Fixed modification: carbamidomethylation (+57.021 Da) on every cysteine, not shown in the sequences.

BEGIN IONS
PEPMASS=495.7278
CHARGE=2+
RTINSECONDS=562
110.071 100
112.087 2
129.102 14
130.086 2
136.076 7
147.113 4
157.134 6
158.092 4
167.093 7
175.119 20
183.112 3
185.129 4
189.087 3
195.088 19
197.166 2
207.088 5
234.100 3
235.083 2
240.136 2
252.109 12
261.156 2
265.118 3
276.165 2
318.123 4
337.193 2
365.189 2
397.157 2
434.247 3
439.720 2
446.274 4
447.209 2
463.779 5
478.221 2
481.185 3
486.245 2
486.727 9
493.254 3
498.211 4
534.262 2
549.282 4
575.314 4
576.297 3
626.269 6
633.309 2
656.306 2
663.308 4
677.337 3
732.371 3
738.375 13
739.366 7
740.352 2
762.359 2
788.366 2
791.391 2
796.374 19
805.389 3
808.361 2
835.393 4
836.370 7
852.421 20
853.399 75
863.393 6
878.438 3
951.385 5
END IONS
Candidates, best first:
- HGGLQYCR (0.90)
Elemental formula: C41H63N15O12S | Theoretical neutral mass: 989.4501 Da | Share of listed intensity explained: 66% | Cleavages seen: 7 of 7 | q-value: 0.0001 | Species: Bos taurus | Measured neutral mass: 989.441 Da
Marked peaks: 175.119 y1 +R, 498.211 y3 +YC, 626.269 y4 +Q, 739.366 y5 +L, 796.374 y6 +G, 853.399 y7 +G, 195.088 b2 +HG, 252.109 b3 +G, 365.189 b4 +L, 493.254 b5 +Q, 656.306 b6 +Y, 158.092 y1-NH3, 318.123 y2-NH3, 481.185 y3-NH3, 836.370 y7-NH3, 234.100 b3-H2O, 167.093 a2, 486.727 p-H2O^2+, 110.071 imm(H), 112.087 imm(R-NH3), 136.076 imm(Y)
Probably co-isolated: HNYEGTLR (2+), giving 446.274 y4, 575.314 y5, 738.375 y6, 852.421 y7

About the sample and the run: Derived from Bos taurus. Sample details: strain: Holstein; material: rumen epithelium. Cleavage enzyme: trypsin. The instrument in this experiment was Q Exactive HF; ions were fragmented by HCD.